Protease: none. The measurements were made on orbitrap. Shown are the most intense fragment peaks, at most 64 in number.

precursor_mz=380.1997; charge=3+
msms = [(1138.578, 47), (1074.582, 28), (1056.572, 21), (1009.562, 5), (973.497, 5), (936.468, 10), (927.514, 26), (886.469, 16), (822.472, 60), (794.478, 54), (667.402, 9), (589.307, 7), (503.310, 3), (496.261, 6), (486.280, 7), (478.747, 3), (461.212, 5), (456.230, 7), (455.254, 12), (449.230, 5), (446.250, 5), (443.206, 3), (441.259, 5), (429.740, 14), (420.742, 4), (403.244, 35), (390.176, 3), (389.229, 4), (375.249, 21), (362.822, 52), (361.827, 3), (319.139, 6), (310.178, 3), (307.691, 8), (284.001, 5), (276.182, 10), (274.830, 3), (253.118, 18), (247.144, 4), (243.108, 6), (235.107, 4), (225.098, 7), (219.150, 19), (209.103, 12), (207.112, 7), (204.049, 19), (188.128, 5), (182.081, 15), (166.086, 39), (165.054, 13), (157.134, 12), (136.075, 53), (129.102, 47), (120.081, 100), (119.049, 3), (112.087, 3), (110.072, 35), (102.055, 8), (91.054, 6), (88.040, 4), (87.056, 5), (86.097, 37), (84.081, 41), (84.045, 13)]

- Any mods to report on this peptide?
  The answer is yes: oxidation on M4.

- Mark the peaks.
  {"120.081": "F immonium", "822.472": "b7-CH4SO", "1138.578": "prec", "84.081": "K-NH3 immonium", "166.086": "y1", "110.072": "H immonium", "403.244": "b3", "375.249": "a3", "253.118": "y2", "886.469": "b7", "276.182": "a2", "589.307": "y5", "486.280": "b4-CH4SO", "973.497": "b8", "461.212": "y4", "235.107": "y2-H2O", "443.206": "y4-H2O", "390.176": "y3", "112.087": "R-NH3 immonium"}

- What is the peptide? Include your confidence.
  {"RFVM(+15.99)KAHSF": "99%"}

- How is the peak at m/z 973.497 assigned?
  Ion b8 is the peak at m/z 973.497: the first 8 residues (RFVMKAHS), charge 1+.

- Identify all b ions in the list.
  b3, b7 and b8.

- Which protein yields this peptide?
  Sterol O-acyltransferase 1 (SOAT1, P35610), residues 262 to 270.

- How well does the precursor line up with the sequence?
  The calculated m/z comes out at 380.1991, for an error of +1.7 ppm.